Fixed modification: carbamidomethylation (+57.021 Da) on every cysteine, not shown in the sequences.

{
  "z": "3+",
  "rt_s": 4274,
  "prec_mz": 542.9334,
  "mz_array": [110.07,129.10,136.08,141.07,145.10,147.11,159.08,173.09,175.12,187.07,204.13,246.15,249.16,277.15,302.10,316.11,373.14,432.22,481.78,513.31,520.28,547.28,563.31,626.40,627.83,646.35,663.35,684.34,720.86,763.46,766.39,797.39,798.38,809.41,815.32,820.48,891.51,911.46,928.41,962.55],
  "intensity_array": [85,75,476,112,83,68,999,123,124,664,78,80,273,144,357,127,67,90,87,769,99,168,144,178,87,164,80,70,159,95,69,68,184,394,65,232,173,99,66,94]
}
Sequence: DADAEYAAGHIPGAIR, probability 0.99
Elemental formula: C70H107N21O24
Theoretical neutral mass: 1625.7798 Da
Backbone bonds with an ion: 11 of 15
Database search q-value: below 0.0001
Residues the ladder does not order: D1-A2, P12-I15
Peak assignments: 110.07 -> H immonium, 136.08 -> Y immonium, 159.08 -> a2, 175.12 -> y1, 187.07 -> b2, 302.10 -> b3, 316.11 -> int. DAE, 373.14 -> b4, 481.78 -> y10++, 513.31 -> y5, 563.31 -> y11++, 626.40 -> y6, 627.83 -> y12++, 663.35 -> y13++, 720.86 -> y14++, 763.46 -> y7, 820.48 -> y8, 891.51 -> y9, 962.55 -> y10

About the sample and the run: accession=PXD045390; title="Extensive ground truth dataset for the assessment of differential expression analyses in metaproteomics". Digestion was done with trypsin. The spectra come from Orbitrap Exploris 480, and fragmentation was by HCD.